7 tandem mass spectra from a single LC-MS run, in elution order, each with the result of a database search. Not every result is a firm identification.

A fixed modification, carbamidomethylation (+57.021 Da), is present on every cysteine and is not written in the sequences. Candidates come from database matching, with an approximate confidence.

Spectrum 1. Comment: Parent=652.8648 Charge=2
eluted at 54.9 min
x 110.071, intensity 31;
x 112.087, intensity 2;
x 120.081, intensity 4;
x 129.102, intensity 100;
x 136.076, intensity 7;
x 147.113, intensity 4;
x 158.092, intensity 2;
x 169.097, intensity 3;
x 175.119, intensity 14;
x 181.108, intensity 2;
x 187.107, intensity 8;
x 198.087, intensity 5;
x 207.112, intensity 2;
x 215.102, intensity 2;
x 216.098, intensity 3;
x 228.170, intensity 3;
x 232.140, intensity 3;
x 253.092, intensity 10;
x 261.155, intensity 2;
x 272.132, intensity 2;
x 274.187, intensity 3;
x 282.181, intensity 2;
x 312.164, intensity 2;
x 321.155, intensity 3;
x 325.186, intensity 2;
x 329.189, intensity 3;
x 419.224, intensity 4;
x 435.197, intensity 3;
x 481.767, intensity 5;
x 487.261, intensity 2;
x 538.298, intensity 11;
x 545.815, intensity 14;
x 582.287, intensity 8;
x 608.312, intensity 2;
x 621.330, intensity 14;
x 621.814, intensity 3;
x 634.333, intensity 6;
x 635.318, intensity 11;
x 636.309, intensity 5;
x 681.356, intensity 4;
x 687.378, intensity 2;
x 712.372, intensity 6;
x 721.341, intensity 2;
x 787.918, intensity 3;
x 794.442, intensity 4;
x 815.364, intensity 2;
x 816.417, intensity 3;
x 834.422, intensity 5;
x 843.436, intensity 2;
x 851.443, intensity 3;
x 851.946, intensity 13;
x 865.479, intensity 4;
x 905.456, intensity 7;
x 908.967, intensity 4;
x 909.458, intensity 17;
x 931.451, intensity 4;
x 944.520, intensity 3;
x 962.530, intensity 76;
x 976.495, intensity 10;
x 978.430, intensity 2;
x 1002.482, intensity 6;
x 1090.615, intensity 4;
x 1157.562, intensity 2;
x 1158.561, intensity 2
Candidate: unassigned

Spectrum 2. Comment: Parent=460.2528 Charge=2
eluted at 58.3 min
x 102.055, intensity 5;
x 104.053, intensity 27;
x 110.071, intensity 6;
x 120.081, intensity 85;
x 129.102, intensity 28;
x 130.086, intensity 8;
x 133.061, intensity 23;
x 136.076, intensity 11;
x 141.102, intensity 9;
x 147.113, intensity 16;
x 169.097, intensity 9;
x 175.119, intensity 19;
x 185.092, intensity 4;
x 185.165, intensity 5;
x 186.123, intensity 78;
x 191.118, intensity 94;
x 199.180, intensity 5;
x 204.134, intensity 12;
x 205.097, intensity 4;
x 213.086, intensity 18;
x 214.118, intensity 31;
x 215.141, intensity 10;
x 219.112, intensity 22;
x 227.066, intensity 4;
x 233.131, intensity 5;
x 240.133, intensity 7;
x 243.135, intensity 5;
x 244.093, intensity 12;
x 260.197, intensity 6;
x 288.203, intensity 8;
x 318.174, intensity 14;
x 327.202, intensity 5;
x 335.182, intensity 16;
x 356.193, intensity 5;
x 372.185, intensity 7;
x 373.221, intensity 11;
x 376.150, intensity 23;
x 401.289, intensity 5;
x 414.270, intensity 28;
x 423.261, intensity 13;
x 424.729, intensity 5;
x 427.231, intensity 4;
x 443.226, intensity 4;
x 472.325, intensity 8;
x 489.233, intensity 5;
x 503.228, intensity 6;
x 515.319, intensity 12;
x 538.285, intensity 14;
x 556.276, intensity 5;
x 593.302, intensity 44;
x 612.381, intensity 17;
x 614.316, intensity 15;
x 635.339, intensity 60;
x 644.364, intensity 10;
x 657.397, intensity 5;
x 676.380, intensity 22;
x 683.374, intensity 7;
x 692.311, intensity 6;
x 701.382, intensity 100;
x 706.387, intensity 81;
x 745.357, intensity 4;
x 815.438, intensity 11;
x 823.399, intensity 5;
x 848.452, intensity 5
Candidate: AFGETPLGK (fairly high)
Assigned peaks: {"701.38": "y_7", "191.12": "a_2", "120.08": "immonium F", "186.12": "y_2-H2O", "129.10": "y_1-H2O", "414.27": "y_4", "219.11": "b_2", "147.11": "y_1", "515.32": "y_5", "204.13": "y_2", "644.36": "y_6", "130.09": "y_1-NH3", "683.37": "y_7-H2O", "424.73": "y_8 2+", "848.45": "y_8", "102.06": "immonium E"}
Probably mixed in: LEKGEGMPDYLK, charge 3, m/z 460.57; its peaks: b_2 243.14, y_2 260.20, y_3 423.26, y_4 538.29, b_6 614.32, y_5 635.34, b_7 745.36, y_7 823.40

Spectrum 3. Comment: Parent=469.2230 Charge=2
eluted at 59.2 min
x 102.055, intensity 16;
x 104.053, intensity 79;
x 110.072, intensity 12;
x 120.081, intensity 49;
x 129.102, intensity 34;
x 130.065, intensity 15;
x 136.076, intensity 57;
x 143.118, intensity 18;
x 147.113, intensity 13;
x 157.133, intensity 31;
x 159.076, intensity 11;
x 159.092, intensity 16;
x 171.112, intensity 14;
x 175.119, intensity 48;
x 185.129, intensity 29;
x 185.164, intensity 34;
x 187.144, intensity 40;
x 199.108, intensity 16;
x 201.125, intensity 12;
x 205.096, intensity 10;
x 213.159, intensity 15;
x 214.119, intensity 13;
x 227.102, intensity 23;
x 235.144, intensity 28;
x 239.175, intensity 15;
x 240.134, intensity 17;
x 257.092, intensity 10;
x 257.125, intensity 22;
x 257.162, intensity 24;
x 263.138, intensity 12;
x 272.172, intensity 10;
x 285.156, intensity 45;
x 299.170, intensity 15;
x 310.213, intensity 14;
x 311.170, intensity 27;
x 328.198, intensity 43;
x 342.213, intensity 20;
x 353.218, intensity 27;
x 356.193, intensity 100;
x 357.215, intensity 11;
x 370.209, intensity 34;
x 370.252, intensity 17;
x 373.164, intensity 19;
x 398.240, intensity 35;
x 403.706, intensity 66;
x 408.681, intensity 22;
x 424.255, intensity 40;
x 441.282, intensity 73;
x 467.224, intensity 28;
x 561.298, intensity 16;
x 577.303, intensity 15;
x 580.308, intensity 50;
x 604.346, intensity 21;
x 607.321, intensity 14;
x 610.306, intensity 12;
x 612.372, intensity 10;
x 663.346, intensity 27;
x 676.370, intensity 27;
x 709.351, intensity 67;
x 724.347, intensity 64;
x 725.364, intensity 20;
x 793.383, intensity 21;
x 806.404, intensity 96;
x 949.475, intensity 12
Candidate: MPELYER (medium); else MPEIYER (very low)
These differ only by I and L, which have the same mass.
Assigned peaks for the first candidate: {"806.40": "y_6", "104.05": "immonium M", "709.35": "y_5", "403.71": "y_6 2+", "136.08": "immonium Y", "580.31": "y_4", "175.12": "y_1", "467.22": "y_3", "102.06": "immonium E"}

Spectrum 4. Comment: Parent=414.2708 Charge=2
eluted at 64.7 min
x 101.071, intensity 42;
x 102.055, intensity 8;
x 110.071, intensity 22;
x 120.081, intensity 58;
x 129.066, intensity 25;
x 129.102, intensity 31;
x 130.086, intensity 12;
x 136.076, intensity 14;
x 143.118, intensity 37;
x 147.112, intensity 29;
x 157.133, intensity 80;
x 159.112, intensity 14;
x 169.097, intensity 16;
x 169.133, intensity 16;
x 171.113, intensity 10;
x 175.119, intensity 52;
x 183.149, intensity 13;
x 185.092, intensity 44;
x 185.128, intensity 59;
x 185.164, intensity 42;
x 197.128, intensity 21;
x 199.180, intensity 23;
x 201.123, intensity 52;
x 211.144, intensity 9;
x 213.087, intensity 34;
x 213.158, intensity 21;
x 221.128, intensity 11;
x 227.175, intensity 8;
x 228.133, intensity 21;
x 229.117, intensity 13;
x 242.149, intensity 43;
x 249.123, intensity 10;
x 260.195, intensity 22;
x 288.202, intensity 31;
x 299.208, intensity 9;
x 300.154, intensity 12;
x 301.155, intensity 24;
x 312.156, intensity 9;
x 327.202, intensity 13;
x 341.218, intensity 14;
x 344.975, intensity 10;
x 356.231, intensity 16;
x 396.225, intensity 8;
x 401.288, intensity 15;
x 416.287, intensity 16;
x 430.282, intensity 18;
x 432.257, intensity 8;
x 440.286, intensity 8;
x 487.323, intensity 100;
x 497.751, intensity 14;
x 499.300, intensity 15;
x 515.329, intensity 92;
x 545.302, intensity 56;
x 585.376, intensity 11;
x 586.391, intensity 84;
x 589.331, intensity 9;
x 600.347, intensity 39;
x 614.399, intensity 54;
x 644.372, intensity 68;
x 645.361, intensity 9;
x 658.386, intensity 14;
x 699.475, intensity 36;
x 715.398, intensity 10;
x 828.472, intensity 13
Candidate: GALVAGVIK (fairly high)
Assigned peaks: {"487.32": "y_5", "586.39": "y_6", "242.15": "b_3", "101.07": "a_2", "699.48": "y_7", "129.10": "y_1-H2O", "147.11": "y_1", "129.07": "b_2", "260.20": "y_2", "228.13": "int VAG", "416.29": "y_4", "341.22": "b_4", "327.20": "int VAGV", "130.09": "y_1-NH3"}

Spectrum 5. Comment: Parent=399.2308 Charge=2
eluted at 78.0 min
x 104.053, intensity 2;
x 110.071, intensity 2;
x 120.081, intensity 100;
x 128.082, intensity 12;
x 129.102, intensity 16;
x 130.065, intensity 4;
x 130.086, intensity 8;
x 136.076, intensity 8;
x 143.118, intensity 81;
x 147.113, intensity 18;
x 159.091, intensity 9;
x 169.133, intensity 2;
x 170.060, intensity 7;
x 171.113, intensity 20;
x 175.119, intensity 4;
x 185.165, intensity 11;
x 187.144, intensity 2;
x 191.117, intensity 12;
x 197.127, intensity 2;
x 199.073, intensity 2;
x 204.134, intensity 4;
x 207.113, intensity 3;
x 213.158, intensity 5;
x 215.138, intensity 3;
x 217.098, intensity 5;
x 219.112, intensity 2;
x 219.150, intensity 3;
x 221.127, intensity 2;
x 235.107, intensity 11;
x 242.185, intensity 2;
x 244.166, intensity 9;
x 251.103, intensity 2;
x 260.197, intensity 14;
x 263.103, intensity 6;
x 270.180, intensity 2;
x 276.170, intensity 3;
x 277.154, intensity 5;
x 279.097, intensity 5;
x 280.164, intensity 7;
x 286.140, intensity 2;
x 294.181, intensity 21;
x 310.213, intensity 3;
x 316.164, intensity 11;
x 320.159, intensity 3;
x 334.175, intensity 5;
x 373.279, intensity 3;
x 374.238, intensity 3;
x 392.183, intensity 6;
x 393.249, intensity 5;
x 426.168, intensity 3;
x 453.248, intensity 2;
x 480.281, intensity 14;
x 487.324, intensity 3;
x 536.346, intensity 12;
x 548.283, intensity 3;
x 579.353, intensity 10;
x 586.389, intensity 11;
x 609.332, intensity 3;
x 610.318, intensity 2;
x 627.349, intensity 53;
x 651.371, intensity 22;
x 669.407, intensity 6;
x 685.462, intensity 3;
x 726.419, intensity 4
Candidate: AVFSVFK (high)
Assigned peaks: {"120.08": "immonium F", "143.12": "a_2", "627.35": "y_5", "294.18": "y_2", "171.11": "b_2", "147.11": "y_1", "129.10": "y_1-H2O", "480.28": "y_4", "235.11": "int FS", "316.16": "int VFS-H2O", "130.09": "y_1-NH3", "393.25": "y_3", "334.18": "int VFS", "217.10": "int FS-H2O", "277.15": "y_2-NH3", "726.42": "y_6", "207.11": "int FS-CO", "276.17": "y_2-H2O", "610.32": "y_5-NH3"}

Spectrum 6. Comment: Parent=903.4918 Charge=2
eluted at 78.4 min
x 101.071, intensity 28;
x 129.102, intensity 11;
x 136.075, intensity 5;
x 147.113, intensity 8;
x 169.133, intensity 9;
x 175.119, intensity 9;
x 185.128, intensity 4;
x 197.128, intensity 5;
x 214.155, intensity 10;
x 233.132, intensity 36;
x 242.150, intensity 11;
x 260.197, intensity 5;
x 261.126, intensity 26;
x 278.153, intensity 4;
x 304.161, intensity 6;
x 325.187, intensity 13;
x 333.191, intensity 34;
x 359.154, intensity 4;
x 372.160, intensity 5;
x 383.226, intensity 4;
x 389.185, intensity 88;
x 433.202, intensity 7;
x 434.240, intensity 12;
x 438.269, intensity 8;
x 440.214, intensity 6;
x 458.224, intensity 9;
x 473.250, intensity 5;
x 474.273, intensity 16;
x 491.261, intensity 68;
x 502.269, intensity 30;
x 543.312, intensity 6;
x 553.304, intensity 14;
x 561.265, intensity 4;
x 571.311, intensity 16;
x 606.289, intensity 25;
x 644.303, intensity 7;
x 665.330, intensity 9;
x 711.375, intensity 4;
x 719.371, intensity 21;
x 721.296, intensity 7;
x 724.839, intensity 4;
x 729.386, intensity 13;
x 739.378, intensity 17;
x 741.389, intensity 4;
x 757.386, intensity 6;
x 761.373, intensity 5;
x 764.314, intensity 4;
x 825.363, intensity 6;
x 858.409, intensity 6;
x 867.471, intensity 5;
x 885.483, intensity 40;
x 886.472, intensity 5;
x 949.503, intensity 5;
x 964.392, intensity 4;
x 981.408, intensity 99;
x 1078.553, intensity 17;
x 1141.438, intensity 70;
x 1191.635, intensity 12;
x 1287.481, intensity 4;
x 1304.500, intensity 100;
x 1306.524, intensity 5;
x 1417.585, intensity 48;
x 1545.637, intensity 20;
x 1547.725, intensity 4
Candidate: unassigned
Part of the spectrum fits: M(ox)LQIYCPYCQEER, charge 2, m/z 903.39; its peaks: y_1 175.12, b_2 261.13, y_2 304.16, b_3 389.19, y_3 433.20, b_4 502.27, y_4 561.27, b_5 665.33, y_5 721.30, b_6 825.36, y_7 981.41, y_8 1141.44, y_9 1304.50, y_10 1417.59, y_11 1545.64

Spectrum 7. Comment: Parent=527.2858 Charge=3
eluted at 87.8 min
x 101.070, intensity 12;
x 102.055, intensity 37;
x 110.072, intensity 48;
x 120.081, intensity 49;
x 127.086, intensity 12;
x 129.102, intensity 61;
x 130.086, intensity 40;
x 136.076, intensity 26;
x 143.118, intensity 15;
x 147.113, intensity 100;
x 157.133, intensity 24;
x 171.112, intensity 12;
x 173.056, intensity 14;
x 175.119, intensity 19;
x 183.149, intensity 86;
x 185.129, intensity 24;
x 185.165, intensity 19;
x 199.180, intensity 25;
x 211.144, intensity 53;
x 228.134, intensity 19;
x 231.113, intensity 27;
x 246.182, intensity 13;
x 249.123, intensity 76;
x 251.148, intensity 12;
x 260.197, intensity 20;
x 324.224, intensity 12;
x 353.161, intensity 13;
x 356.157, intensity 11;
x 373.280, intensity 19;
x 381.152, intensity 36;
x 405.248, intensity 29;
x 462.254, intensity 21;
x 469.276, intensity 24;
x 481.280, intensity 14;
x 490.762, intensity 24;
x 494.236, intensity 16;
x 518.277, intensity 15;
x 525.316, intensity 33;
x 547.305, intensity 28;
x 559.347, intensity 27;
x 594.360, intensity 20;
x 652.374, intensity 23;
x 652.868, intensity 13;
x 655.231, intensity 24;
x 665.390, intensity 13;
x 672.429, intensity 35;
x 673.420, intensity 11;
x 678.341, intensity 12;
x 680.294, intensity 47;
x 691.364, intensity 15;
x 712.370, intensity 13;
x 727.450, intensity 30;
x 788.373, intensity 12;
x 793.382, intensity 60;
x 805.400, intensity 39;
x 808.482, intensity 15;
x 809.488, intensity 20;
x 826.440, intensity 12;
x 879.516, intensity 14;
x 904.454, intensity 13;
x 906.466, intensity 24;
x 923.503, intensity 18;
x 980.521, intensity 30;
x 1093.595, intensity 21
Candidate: not identified

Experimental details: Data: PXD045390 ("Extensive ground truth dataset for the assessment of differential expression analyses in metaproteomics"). Protease for the digest: trypsin. Mass spectrometer Orbitrap Exploris 480, fragmentation HCD.